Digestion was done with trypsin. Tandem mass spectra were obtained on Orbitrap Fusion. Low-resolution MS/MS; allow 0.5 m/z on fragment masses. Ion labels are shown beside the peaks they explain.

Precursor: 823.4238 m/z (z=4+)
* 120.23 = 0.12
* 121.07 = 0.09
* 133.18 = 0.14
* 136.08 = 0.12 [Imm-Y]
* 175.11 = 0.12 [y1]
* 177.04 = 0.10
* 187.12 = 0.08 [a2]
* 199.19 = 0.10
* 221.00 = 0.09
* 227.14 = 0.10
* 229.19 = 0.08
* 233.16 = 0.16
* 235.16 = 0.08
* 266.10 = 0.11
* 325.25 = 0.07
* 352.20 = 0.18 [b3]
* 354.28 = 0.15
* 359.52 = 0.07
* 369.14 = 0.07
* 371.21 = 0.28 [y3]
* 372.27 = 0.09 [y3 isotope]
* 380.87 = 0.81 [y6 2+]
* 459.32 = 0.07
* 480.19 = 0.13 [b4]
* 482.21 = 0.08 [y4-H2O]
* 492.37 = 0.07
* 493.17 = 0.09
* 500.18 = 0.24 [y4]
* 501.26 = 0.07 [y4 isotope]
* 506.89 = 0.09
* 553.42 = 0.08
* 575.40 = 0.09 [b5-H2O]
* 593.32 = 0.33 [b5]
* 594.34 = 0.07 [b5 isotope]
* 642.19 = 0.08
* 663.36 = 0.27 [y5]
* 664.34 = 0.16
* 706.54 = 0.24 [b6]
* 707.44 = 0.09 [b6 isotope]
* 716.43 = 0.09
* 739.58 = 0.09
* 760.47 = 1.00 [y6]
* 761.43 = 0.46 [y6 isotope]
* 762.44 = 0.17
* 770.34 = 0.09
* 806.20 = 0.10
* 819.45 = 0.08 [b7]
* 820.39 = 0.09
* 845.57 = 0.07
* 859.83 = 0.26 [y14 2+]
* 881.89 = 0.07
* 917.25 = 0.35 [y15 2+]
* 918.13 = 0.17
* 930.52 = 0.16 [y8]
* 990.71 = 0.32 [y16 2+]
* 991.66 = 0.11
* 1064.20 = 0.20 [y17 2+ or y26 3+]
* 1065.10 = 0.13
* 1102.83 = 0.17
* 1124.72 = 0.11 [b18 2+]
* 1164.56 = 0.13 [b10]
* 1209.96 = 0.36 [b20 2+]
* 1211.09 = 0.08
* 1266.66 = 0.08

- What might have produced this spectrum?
  TIHQLLLDDDFFDEIFRELGIPYEPVR (99%)